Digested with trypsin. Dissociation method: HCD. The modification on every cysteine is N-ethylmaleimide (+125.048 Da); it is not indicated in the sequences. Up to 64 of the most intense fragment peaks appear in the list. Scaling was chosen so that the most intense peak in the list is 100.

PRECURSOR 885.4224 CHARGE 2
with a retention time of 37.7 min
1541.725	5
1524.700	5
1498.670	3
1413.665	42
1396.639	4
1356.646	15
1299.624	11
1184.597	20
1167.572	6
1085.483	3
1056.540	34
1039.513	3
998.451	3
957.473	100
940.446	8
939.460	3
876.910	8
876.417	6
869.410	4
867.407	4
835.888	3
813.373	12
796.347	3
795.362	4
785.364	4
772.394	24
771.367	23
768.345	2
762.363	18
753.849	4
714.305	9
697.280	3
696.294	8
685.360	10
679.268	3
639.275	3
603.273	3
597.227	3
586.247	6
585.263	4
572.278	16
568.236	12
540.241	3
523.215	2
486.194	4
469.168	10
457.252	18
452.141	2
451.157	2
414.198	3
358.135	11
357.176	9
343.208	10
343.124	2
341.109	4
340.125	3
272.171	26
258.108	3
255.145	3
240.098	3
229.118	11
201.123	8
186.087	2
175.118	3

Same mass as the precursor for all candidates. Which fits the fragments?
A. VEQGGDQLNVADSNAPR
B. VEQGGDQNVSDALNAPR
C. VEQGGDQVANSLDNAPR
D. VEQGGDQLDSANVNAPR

The peptide is VEQGGDQVANSLDNAPR (C). Counting the matched b and y ions gives 18 for A, 18 for B, 25 for C and 18 for D.

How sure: confident
Peak identities: y1 (175.12), internal QG (186.09), a2 (201.12), b2 (229.12), internal EQ-H2O (240.10), y2-NH3 (255.15), internal EQ (258.11), y2 (272.17), y3 (343.21), b3 (357.18), internal QGGD (358.14), b4 (414.20), y4 (457.25), b6-H2O (568.24), y5 (572.28), b6 (586.25), y6 (685.36), b7-H2O (696.29), b7-NH3 (697.28), b7 (714.31), y15-H2O++ (762.36), y15++ (771.37), y7 (772.39), b8-H2O (795.36), b8-NH3 (796.35), b8 (813.37), y16++ (835.89), y8-NH3 (869.41), parent-H2O++ (876.42), parent-NH3++ (876.91), y9-H2O (939.46), y9-NH3 (940.45), y9 (957.47), b10 (998.45), y10-NH3 (1039.51), y10 (1056.54), b11 (1085.48), y11-NH3 (1167.57), y11 (1184.60), y12 (1299.62), y13 (1356.65), y14-NH3 (1396.64), y14 (1413.67), b15 (1498.67), y15-NH3 (1524.70), y15 (1541.73)